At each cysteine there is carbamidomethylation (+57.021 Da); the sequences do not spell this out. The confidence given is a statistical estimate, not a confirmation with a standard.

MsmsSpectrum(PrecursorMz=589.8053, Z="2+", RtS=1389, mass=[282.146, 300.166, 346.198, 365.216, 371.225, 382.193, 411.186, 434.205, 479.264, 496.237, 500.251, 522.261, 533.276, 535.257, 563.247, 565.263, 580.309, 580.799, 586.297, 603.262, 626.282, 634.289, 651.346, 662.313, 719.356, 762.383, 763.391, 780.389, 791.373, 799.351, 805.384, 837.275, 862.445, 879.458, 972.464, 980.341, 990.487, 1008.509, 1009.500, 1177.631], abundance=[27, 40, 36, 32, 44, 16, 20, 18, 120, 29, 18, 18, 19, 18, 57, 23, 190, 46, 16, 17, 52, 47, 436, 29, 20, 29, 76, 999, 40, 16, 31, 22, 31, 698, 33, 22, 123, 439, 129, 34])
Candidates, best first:
  GLEVEATNFAK [99%]
PTMs: none; Mass error: -1.6 ppm; Intensity explained: 78%; Cleavages seen: 7 of 10; Order not shown by the fragments: G1-L2, F9-K11
Fragment assignments: [(282.146, "b3-H2O"), (365.216, "y3"), (434.205, "ATNF internal"), (479.264, "y4"), (496.237, "y9-NH3(2+)"), (580.309, "y5"), (580.799, "prec-H2O(2+)"), (651.346, "y6"), (762.383, "y7-H2O"), (780.389, "y7"), (879.458, "y8"), (990.487, "y9-H2O"), (1008.509, "y9")]

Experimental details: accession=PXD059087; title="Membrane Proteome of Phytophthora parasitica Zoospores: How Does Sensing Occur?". Organism of origin: Phytophthora nicotianae. Protease for the digest: trypsin. Instrument: timsTOF Pro.